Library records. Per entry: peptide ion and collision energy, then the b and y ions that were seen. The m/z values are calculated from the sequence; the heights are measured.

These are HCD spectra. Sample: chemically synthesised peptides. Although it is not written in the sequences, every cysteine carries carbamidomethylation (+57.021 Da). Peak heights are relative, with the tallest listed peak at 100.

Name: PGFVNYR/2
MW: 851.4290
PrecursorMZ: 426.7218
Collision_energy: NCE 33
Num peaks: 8
155.081 26 b2
175.119 11 y1
302.150 8 b3
338.182 4 y2
452.225 15 y3
551.294 23 y4
698.362 28 y5
755.383 100 y6

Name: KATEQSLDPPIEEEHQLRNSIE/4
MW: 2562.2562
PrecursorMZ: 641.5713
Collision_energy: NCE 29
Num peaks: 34
148.060 14 y1
200.139 3 b2
261.145 1 y2
279.648 2 b5^2
301.187 3 b3
323.164 3 b6^2
430.230 5 b4
437.219 4 b8^2
485.746 1 b9^2
498.765 2 y8^2
531.934 6 y13^3
558.288 12 b5
563.286 3 y9^2
564.285 66 y14^3
602.627 1 y15^3
618.321 6 y5
627.807 1 y10^2
645.320 30 b6
692.329 5 y11^2
731.405 6 y6
739.370 2 b19^3
748.871 8 y12^2
758.404 11 b7
768.380 2 b20^3
797.397 52 y13^2
845.923 100 y14^2
859.463 6 y7
873.431 37 b8
903.437 13 y15^2
996.522 4 y8
1125.565 2 y9
1182.569 2 y20^2
1254.607 2 y10
1383.650 1 y11

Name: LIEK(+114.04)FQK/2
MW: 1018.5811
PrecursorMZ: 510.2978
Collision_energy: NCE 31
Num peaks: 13
147.113 10 y1
227.175 19 b2
275.171 5 y2
356.218 2 b3
397.214 2 y5^2
422.240 15 y3
453.756 7 y6^2
598.356 2 b4
664.378 23 y4
745.424 2 b5
793.420 100 y5
873.483 1 b6
906.504 24 y6

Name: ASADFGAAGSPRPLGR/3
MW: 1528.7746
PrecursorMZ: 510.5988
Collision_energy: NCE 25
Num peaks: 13
159.076 19 b2
345.140 10 b4
348.219 1 y6^2
391.735 2 y7^2
420.246 8 y8^2
455.764 14 y9^2
491.283 15 y10^2
492.209 4 b5
519.794 100 y11^2
593.328 71 y12^2
650.841 77 y13^2
686.360 71 y14^2
729.876 14 y15^2

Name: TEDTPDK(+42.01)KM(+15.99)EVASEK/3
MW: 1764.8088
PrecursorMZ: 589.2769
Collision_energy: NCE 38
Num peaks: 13
147.113 64 y1
231.098 100 b2
276.155 32 y2
346.124 46 b3
363.187 51 y3
434.225 56 y4
533.293 37 y5
554.289 50 y9^2
660.329 90 y11^2
662.336 32 y6
710.853 19 y12^2
809.371 23 y7
937.466 31 y8

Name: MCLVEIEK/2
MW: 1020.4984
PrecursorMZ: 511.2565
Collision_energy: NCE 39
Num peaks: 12
147.113 77 y1
276.155 92 y2
292.078 100 b2
389.239 89 y3
405.162 24 b3
445.736 2 y7^2
504.231 4 b4
518.282 73 y4
617.350 70 y5
633.273 2 b5
730.435 52 y6
890.465 27 y7

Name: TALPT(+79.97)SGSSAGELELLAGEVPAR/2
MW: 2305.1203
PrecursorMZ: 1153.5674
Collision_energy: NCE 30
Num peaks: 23
173.092 12 b2
175.119 6 y1
286.176 9 b3
343.209 53 y3
383.229 3 b4
442.277 23 y4
571.320 4 y5
628.341 40 y6
699.378 46 y7
812.462 29 y8
925.547 27 y9
1010.983 100 y20^2
1054.589 22 y10
1067.525 24 y21^2
1139.462 3 b12
1167.673 21 y11
1296.716 6 y12
1353.737 32 y13
1424.774 14 y14
1511.806 11 y15
1598.838 6 y16
1655.860 12 y17
1742.892 4 y18

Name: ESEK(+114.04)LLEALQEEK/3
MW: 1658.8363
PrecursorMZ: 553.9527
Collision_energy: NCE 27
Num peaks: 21
147.113 5 y1
276.155 9 y2
323.674 7 y5^2
351.177 3 b5^2
359.193 6 y6^2
405.198 14 y3
407.719 4 b6^2
480.256 8 y8^2
507.759 2 b8^2
533.257 38 y4
646.341 45 y5
657.867 6 y10^2
701.346 20 b5
717.378 94 y6
722.388 3 y11^2
765.904 3 y12^2
814.430 11 b6
846.420 100 y7
943.473 3 b7
959.504 18 y8
1014.510 6 b8

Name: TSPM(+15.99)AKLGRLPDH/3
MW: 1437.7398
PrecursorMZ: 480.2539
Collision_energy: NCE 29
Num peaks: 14
156.077 37 y1
189.087 45 b2
368.156 5 y3
404.227 3 y7^2
503.793 13 y9^2
577.311 16 y10^2
584.829 5 b11^2
625.837 100 y11^2
637.342 3 y5
642.342 5 b12^2
669.353 5 y12^2
694.363 5 y6
807.447 5 y7
1006.579 3 y9

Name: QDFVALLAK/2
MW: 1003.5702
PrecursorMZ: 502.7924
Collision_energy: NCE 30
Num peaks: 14
147.113 34 y1
218.150 36 y2
244.093 17 b2
307.715 3 y6^2
331.234 25 y3
381.250 4 y7^2
391.161 6 b3
444.318 24 y4
515.355 100 y5
614.424 36 y6
761.492 29 y7
787.435 7 b7
858.472 5 b8
876.519 27 y8

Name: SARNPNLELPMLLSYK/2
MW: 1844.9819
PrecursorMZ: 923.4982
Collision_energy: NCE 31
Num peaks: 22
147.113 28 y1
310.176 44 y2
315.178 7 b3
397.208 56 y3
429.220 9 b4
498.267 11 b9^2
510.292 26 y4
546.793 40 b10^2
547.302 23 y9^2
612.314 32 b11^2
623.376 10 y5
668.856 33 b12^2
753.400 8 b7
768.914 5 b14^2
851.470 48 y7
882.443 58 b8
964.554 7 y8
995.527 100 b9
1223.620 30 b11
1336.704 36 b12
1449.788 19 b13
1536.820 9 b14

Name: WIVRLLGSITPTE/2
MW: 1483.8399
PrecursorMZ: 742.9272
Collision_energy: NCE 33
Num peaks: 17
148.060 4 y1
249.108 27 y2
300.171 3 b2
346.161 100 y3
447.209 16 y4
463.285 1 b8^2
555.340 3 b4
570.350 4 b10^2
618.877 1 b11^2
668.424 2 b5
781.508 8 b6
838.530 4 b7
925.562 9 b8
1038.646 16 b9
1086.615 1 y10
1139.693 57 b10
1185.684 4 y11

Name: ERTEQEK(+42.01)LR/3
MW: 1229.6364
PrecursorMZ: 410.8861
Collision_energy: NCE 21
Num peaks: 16
144.605 3 y2^2
175.119 27 y1
229.658 14 y3^2
286.151 5 b2
288.203 98 y2
294.179 4 y4^2
322.654 12 b5^2
358.208 4 y5^2
387.199 50 b3
458.309 100 y3
472.228 3 b7^2
516.241 40 b4
587.351 80 y4
644.300 23 b5
715.410 9 y5
773.342 12 b6